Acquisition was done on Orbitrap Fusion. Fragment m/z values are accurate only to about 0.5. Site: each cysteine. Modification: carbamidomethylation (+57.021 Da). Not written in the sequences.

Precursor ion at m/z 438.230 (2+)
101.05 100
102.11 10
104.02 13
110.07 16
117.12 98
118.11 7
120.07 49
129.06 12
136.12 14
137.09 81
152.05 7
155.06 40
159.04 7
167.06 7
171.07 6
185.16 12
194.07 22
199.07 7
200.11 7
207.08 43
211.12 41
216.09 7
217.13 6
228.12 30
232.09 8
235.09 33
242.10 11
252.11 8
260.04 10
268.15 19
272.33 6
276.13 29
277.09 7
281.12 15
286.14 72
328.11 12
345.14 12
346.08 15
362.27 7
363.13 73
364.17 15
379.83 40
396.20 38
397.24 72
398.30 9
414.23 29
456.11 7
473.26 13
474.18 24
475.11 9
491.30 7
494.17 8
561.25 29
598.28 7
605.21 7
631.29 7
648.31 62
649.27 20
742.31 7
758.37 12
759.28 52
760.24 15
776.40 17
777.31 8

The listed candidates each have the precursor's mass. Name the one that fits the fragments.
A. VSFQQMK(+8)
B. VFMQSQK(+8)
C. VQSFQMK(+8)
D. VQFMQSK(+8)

C
Match counts for b and y ions: 5 for A, 2 for B, 8 for C and 5 for D.

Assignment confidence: 0.99
Annotated peaks: 104.02 M immonium | 120.07 F immonium | 137.09 y1-H2O | 155.06 y1 | 200.11 a2 | 211.12 b2-NH3 | 228.12 b2 | 268.15 y2-H2O | 281.12 y4^2 | 286.14 y2 | 396.20 y3-H2O | 397.24 y3-NH3 | 398.30 y3-NH3 13C | 414.23 y3 | 561.25 y4 | 631.29 y5-NH3 | 648.31 y5 | 649.27 y5 13C | 758.37 y6-H2O | 776.40 y6 | 777.31 y6 13C